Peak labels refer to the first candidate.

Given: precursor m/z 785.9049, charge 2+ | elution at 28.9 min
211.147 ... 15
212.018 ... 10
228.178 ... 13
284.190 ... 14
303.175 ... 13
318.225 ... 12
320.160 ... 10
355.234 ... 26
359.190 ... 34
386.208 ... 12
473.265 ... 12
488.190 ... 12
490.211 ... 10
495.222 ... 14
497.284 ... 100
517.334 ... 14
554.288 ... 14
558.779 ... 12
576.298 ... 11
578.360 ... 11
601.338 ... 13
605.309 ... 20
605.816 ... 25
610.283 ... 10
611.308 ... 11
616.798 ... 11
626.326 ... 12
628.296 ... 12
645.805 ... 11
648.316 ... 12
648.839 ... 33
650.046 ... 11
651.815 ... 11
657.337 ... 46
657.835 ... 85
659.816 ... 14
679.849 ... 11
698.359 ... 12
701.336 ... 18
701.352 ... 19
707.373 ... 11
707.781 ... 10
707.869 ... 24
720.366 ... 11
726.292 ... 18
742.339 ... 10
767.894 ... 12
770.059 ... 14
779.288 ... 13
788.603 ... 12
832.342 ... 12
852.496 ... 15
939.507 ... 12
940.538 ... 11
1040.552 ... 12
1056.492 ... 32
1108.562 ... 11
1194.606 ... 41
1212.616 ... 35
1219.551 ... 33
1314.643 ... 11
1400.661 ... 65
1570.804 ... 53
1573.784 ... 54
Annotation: b4 359.19, y5 517.33, y13-H2O++ 648.32, y13++ 657.34, y14-NH3++ 698.36, y8 852.50, y9 939.51, y10 1040.55, y12-H2O 1194.61, y12 1212.62, prec 1570.80
Rank 1: ASVTDGTSYTASLVAK
Posterior probability: 90%
Also possible: none close
Mods: none; Formula: C67H111N17O26; Precursor mass error: +4.2 ppm; Intensity explained: 22%; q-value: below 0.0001; Source protein: Phosphoribosyl-ATP pyrophosphatase (hisE, Q57AH2); Position in protein: 17-32; Taxon: Brucella abortus; Neutral mass: 1569.795 Da; Residues the ladder does not order: A1-V3, D5-G6, Y9-A11, S12-K16

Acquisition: This sample is of Brucella abortus origin. The digest was prepared with trypsin. The data come from timsTOF Pro.